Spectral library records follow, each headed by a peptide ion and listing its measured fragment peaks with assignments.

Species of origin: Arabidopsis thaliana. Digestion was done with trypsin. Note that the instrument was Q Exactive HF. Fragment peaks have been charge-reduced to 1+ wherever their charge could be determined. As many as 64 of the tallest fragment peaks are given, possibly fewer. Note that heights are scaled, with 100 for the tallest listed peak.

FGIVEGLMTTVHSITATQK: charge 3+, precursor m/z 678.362
#1 143.118 / 9% = internal-GI-CO
#2 147.113 / 13% = y1
#3 171.113 / 7% = internal-GI
#4 177.102 / 3% = a2
#5 185.165 / 15% = internal-IV-CO
#6 187.071 / 6% = internal-EG
#7 201.123 / 8% = internal-TV
#8 205.097 / 38% = b2
#9 213.160 / 6% = internal-IV
#10 229.119 / 14% = internal-VE
#11 230.114 / 3% = internal-TQ
#12 258.145 / 8% = y2-NH3
#13 270.181 / 6% = internal-GIV
#14 273.159 / 12%
#15 275.171 / 7% = y2
#16 286.139 / 12% = internal-VEG
#17 290.187 / 5% = a3
#18 300.154 / 12% = internal-EGL
#19 318.181 / 65% = b3
#20 333.192 / 8%
#21 371.229 / 8%
#22 376.219 / 13% = y3
#23 389.255 / 10% = a4
#24 399.223 / 9% = internal-GIVE
#25 401.206 / 4%
#26 404.229 / 5%
#27 417.252 / 6% = b4
#28 433.207 / 3%
#29 447.256 / 5% = y4
#30 518.285 / 6%
#31 548.303 / 12% = y5
#32 589.311 / 14%
#33 644.304 / 12%
#34 661.383 / 4% = y6
#35 718.350 / 15%
#36 735.388 / 8% = y14-H2O(2+)
#37 739.375 / 8%
#38 748.418 / 29% = y7
#39 757.385 / 17%
#40 819.399 / 15%
#41 840.428 / 9%
#42 867.461 / 3% = y8-H2O
#43 870.465 / 5%
#44 885.479 / 61% = y8
#45 943.511 / 9% = y18(2+)
#46 959.457 / 6%
#47 977.463 / 7%
#48 984.549 / 18% = y9
#49 1064.489 / 7%
#50 1085.588 / 21% = y10
#51 1147.529 / 5%
#52 1165.541 / 3%
#53 1168.613 / 5%
#54 1186.642 / 40% = y11
#55 1299.660 / 8%
#56 1317.684 / 46% = y12
#57 1430.758 / 16% = y13
#58 1487.791 / 80% = y14
#59 1500.910 / 5%
#60 1598.820 / 42% = y15-H2O
#61 1616.830 / 100% = y15
#62 1697.876 / 10% = y16-H2O
#63 1715.898 / 85% = y16
#64 1886.989 / 7%
Est. probability: 99%